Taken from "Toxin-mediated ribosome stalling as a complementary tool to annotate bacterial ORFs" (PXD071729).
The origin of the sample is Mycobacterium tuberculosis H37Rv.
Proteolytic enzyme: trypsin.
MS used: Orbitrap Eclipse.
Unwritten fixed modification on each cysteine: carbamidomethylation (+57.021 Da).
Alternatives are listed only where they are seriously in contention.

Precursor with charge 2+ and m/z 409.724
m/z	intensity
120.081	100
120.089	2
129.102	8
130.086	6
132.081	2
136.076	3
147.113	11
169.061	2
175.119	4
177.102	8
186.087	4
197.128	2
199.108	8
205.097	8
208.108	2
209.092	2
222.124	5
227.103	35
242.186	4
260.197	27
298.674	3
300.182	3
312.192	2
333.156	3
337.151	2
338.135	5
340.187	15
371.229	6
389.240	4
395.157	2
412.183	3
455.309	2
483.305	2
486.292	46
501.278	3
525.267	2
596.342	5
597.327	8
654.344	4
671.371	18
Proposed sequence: FGQPEIK
Probability correct: 0.99
Mods: none; Bonds covered: 6 of 6; Organism: Mycobacterium tuberculosis; Stretches of unproven order: none
Fragment annotation: 147.113 = y1; 260.197 = y2; 389.240 = y3; 486.292 = y4; 671.371 = y6; 205.097 = b2; 333.156 = b3; 129.102 = y1-H2O; 130.086 = y1-NH3; 242.186 = y2-H2O; 371.229 = y3-H2O; 596.342 = y5-H2O; 597.327 = y5-NH3; 298.674 = y5-H2O²⁺; 654.344 = y6-NH3; 177.102 = a2; 186.087 = int. GQ; 199.108 = int. PE-CO; 209.092 = int. PE-H2O; 227.103 = int. PE; 340.187 = int. PEI; 412.183 = int. GQPE; 120.081 = immonium F